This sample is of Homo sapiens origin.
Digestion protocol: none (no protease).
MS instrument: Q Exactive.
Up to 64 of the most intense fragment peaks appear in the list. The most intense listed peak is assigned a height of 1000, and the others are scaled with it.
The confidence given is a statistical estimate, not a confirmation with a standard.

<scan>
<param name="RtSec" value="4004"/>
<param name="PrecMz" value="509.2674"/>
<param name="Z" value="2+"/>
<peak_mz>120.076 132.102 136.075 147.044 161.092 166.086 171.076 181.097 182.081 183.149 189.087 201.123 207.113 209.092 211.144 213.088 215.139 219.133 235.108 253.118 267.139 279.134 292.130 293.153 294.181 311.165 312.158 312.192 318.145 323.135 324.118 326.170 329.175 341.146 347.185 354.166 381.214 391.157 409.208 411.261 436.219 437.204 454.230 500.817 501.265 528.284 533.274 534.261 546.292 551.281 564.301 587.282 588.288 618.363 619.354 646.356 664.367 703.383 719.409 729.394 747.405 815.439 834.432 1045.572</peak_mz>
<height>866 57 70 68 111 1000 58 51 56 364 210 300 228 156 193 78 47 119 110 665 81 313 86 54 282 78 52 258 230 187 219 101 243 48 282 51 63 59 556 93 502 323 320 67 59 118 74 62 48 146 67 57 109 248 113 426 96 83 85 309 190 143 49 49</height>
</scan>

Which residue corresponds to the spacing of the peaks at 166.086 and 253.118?
Gap 87.032: serine (S), residue mass 87.032.

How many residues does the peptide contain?
Peptide length = 9 residues.

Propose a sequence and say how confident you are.
#1 QPDIPITSF | 0.99

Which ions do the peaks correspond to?
- y1+, 166.086
- y2+, 253.118
- y3+, 354.166
- y5+, 564.301
- b3+, 341.146
- b4+, 454.230
- b5+, 551.281
- b6+, 664.367
- y2-H2O+, 235.108
- y5-H2O+, 546.292
- b2-NH3+, 209.092
- b3-H2O+, 323.135
- b3-NH3+, 324.118
- b4-H2O+, 436.219
- b4-NH3+, 437.204
- b5-H2O+, 533.274
- b5-NH3+, 534.261
- b6-H2O+, 646.356
- b7-H2O+, 747.405
- b8-H2O+, 834.432
- int. PIT-H2O, 294.181
- int. PIT, 312.192
- int. PDI, 326.170

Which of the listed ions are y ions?
y1, y2, y3 and y5.

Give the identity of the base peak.
That's y1+ at m/z 166.086, in other words the last residue (F), charge 1+.

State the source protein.
Protein NPAT (NPAT, Q14207), residues 504 to 512.

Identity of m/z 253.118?
The identity of the m/z 253.118 peak is y2+: the last 2 residues (SF), charge 1+.